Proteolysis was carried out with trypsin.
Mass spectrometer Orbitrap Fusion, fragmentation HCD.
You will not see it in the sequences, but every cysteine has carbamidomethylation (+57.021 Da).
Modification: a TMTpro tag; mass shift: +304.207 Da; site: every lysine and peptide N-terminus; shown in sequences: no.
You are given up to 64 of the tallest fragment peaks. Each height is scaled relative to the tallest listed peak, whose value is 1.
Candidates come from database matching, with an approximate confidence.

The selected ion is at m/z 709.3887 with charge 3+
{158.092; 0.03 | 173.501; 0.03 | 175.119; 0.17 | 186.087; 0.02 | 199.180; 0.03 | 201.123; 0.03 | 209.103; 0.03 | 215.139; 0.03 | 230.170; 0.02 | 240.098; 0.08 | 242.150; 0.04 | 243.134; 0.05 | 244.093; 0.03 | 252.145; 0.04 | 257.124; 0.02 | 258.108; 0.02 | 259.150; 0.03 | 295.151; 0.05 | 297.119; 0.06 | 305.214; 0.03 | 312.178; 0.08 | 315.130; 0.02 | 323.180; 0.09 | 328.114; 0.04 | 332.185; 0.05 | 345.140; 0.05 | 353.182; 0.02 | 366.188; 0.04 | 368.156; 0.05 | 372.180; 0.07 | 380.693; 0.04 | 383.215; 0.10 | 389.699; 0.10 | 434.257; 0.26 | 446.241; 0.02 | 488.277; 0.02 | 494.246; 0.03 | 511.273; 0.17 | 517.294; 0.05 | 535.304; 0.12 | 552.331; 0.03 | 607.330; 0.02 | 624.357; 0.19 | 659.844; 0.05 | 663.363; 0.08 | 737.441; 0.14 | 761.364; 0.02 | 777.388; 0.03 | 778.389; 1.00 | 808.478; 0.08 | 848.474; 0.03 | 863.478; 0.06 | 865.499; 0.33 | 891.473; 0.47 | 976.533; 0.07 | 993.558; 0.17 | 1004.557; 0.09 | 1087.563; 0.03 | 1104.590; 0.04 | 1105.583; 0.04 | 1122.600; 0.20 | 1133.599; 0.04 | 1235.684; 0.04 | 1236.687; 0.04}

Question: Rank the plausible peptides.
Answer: ETQDLIEQGALLQAHR
How sure: 0.99

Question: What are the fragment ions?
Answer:
y1	175.12
y2	312.18
y3	383.22
y4	511.27
y5	624.36
y6	737.44
y7	808.48
y8	865.50
y9	993.56
y10	1122.60
y11	1235.68
b1	434.26
b2	535.30
b3	663.36
b4	778.39
b5	891.47
b6	1004.56
b7	1133.60
y1-NH3	158.09
y2-NH3	295.15
y3-NH3	366.19
y4-NH3	494.25
y5-NH3	607.33
y8-NH3	848.47
y10-H2O	1104.59
y10-NH3	1105.58
b2-H2O	517.29
b4-NH3	761.36
a5	863.48
internal-QG	186.09
internal-AH	209.10
internal-IE-CO	215.14
internal-EQ-H2O	240.10
internal-LQ	242.15
internal-IE	243.13
internal-QD	244.09
internal-QGA	257.12
internal-EQ	258.11
internal-EQG-H2O	297.12
internal-EQG	315.13
internal-TQD	345.14
intact tag	305.21
y11 13C	1236.69

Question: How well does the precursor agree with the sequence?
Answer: The mass error is -0.4 ppm, as the calculated m/z is 709.3890.